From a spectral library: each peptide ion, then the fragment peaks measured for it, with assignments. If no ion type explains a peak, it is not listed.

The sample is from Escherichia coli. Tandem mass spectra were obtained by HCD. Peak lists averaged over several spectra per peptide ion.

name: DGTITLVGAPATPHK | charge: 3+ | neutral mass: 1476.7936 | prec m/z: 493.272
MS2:
    picco 110.072: 5 (Imm-H)
    picco 129.103: 100 (y1-H2O)
    picco 130.087: 6 (y1-NH3)
    picco 145.061: 4 (a2)
    picco 147.113: 12 (y1)
    picco 173.056: 5 (b2)
    picco 191.114: 14 (y3^2+)
    picco 246.109: 4 (a3)
    picco 256.093: 9 (b3-H2O)
    picco 266.162: 3 (y2-H2O)
    picco 274.104: 9 (b3)
    picco 284.172: 5 (y2)
    picco 316.680: 6 (y6-H2O^2+)
    picco 325.685: 19 (y6^2+)
    picco 363.215: 4 (y3-H2O)
    picco 369.177: 5 (b4-H2O)
    picco 381.225: 22 (y3)
    picco 470.226: 5 (b5-H2O)
    picco 482.272: 4 (y4)
    picco 553.308: 4 (y5)
    picco 583.310: 6 (b6-H2O)
    picco 632.354: 5 (y6-H2O)
    picco 650.364: 28 (y6)
    picco 721.396: 4 (y7)
    picco 778.422: 19 (y8)
    picco 877.491: 9 (y9)
Estimated confidence: 0.99

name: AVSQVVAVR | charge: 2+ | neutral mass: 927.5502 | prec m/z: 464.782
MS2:
    picco 72.081: 80 (Imm-V)
    picco 84.045: 11 (Imm-Q-NH3)
    picco 101.071: 10 (Imm-Q)
    picco 112.087: 4 (Imm-R-NH3)
    picco 143.118: 100 (a2)
    picco 157.108: 2 (y1-H2O)
    picco 158.092: 6 (y1-NH3)
    picco 159.113: 2 (int VS-CO)
    picco 169.097: 2 (int VS-H2O)
    picco 171.113: 44 (b2)
    picco 175.119: 35 (y1)
    picco 187.108: 3 (int VS)
    picco 188.103: 1 (int SQ-CO)
    picco 198.087: 3 (int SQ-H2O)
    picco 200.140: 2 (int QV-CO)
    picco 216.098: 33 (int SQ)
    picco 228.134: 1 (int QV)
    picco 240.134: 2 (b3-H2O)
    picco 257.161: 6 (y2-NH3)
    picco 258.145: 4 (b3)
    picco 274.187: 4 (y2)
    picco 327.207: 3 (int QVV)
    picco 328.198: 3 (y3-NH3)
    picco 345.224: 15 (y3)
    picco 368.193: 3 (b4-H2O)
    picco 386.203: 3 (b4)
    picco 427.266: 1 (y4-NH3)
    picco 444.293: 36 (y4)
    picco 485.272: 2 (b5)
    picco 543.361: 38 (y5)
    picco 654.395: 3 (y6-NH3)
    picco 671.421: 7 (y6)
    picco 758.452: 26 (y7)
Estimated confidence: 0.99

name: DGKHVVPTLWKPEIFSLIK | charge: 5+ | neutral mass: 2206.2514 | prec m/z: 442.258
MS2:
    picco 159.093: 42 (Imm-W)
    picco 187.145: 45 (y3^2+)
    picco 260.199: 61 (y2)
    picco 294.184: 17 (int PTL-H2O)
    picco 312.193: 22 (int PTL)
    picco 318.679: 26 (b6^2+)
    picco 340.189: 19 (int PEI)
    picco 373.283: 24 (y3)
    picco 417.731: 26 (b8^2+)
    picco 420.202: 26 (b4-H2O)
    picco 438.212: 15 (b4)
    picco 460.318: 100 (y4)
    picco 537.281: 51 (b5)
    picco 607.386: 29 (y5)
    picco 636.351: 91 (b6)
    picco 744.405: 22 (b13^2+)
    picco 946.566: 23 (y8)
Estimated confidence: 0.99

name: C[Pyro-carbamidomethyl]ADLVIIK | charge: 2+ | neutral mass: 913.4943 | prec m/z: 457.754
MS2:
    picco 72.081: 7 (Imm-V)
    picco 84.081: 7 (Imm-K-NH3)
    picco 86.097: 100 (Imm-L/I)
    picco 88.040: 5 (Imm-D)
    picco 129.102: 8 (y1-H2O)
    picco 130.086: 9 (y1-NH3)
    picco 147.113: 23 (y1)
    picco 187.053: 18 (a2)
    picco 215.048: 6 (b2)
    picco 242.186: 2 (y2-H2O)
    picco 260.197: 16 (y2)
    picco 300.155: 4 (int ADL)
    picco 328.186: 3 (int DLV)
    picco 330.075: 4 (b3)
    picco 373.280: 12 (y3)
    picco 415.163: 5 (a4)
    picco 441.270: 2 (int DLVI)
    picco 443.159: 9 (b4)
    picco 472.349: 12 (y4)
    picco 542.227: 3 (b5)
    picco 585.433: 2 (y5)
Estimated confidence: 0.99

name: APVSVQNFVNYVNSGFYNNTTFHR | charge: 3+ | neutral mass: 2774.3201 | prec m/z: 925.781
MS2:
    picco 120.081: 75 (Imm-F)
    picco 136.076: 100 (Imm-Y)
    picco 141.102: 39 (a2)
    picco 169.097: 52 (b2)
    picco 169.133: 21 (int PV-CO)
    picco 175.119: 39 (y1)
    picco 197.129: 14 (int PV)
    picco 200.139: 7 (int VQ-CO)
    picco 202.083: 13 (int NS)
    picco 214.119: 12 (int VN)
    picco 228.135: 11 (int VQ)
    picco 234.124: 5 (int NF-CO)
    picco 243.110: 9 (int QN)
    picco 250.156: 7 (b3-H2O)
    picco 259.107: 8 (int NSG)
    picco 262.119: 7 (int NF)
    picco 266.151: 13 (int PVS-H2O)
    picco 268.166: 18 (b3)
    picco 284.161: 12 (int PVS)
    picco 292.129: 5 (int SGF)
    picco 312.178: 23 (y2)
    picco 315.167: 5 (int SVQ)
    picco 337.188: 22 (b4-H2O)
    picco 355.198: 13 (b4)
    picco 383.228: 5 (int PVSV)
    picco 390.180: 10 (int QNF)
    picco 426.272: 6 (a5)
    picco 436.260: 11 (b5-H2O)
    picco 454.270: 7 (b5)
    picco 459.248: 15 (y3)
    picco 511.291: 8 (int PVSVQ)
    picco 543.264: 5 (y4-NH3)
    picco 560.295: 20 (y4)
    picco 561.291: 6 (y4 isotope)
    picco 582.326: 7 (b6)
    picco 661.342: 21 (y5)
    picco 672.314: 5 (y11^2+)
    picco 696.370: 13 (b7)
    picco 758.365: 6 (y6-NH3)
    picco 775.385: 32 (y6)
    picco 826.410: 6 (b8-NH3)
    picco 843.438: 14 (b8)
    picco 872.413: 6 (y7-NH3)
    picco 889.426: 26 (y7)
    picco 942.502: 13 (b9)
    picco 1035.468: 7 (y8-NH3)
    picco 1039.524: 7 (b10-NH3)
    picco 1052.491: 40 (y8)
    picco 1056.548: 26 (b10)
    picco 1199.558: 13 (y9)
    picco 1202.573: 7 (b11-NH3)
    picco 1219.606: 10 (b11)
    picco 1256.585: 31 (y10)
    picco 1343.614: 21 (y11)
    picco 1440.632: 13 (y12-NH3)
    picco 1457.655: 36 (y12)
    picco 1458.652: 37 (y12 isotope)
    picco 1556.715: 8 (y13)
    picco 1576.793: 6 (b15)
    picco 1833.813: 7 (y15)
Estimated confidence: 0.99